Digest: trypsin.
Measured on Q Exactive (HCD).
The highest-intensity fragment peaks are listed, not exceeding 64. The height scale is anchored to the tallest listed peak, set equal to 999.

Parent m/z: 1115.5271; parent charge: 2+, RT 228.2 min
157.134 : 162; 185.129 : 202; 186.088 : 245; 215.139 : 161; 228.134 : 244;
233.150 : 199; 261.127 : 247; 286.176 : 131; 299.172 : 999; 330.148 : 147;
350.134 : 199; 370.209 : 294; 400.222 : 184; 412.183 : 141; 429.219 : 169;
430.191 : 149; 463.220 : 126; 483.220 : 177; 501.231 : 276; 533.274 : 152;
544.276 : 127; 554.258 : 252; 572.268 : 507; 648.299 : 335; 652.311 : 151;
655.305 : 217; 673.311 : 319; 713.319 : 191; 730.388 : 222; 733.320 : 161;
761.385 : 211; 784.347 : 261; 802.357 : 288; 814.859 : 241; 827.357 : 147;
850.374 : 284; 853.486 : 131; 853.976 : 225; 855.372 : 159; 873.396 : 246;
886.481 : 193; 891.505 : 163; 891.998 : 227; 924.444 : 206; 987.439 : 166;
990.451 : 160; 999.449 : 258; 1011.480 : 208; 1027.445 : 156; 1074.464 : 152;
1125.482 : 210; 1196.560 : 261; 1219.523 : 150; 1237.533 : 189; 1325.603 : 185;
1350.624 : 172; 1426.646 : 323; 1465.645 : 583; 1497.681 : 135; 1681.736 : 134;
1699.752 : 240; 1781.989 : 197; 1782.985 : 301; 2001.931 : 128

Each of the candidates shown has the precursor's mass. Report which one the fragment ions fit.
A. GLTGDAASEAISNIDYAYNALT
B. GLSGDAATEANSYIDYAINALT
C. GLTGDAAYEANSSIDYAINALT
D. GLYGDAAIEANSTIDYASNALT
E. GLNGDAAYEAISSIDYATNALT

Chosen: B (GLSGDAATEANSYIDYAINALT). Counting the matched b and y ions gives 4 for A, 13 for B, 5 for C, 3 for D and 1 for E.

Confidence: secure, 99%
Peak labels: y2-H2O = 215.139; y2 = 233.150; y3-H2O = 286.176; internal-AIN = 299.172; internal-DYA = 350.134; internal-AINA = 370.209; y4-H2O = 400.222; b5-H2O = 412.183; b5 = 430.191; internal-IDYA = 463.220; b6-H2O = 483.220; b6 = 501.231; a7 = 544.276; b7-H2O = 554.258; b7 = 572.268; b8-H2O = 655.305; b8 = 673.311; b9-H2O = 784.347; b9 = 802.357; b10 = 873.396; b11 = 987.439; b12 = 1074.464; b13-H2O = 1219.523; b13 = 1237.533; b14 = 1350.624; b15 = 1465.645; b17-H2O = 1681.736; b17 = 1699.752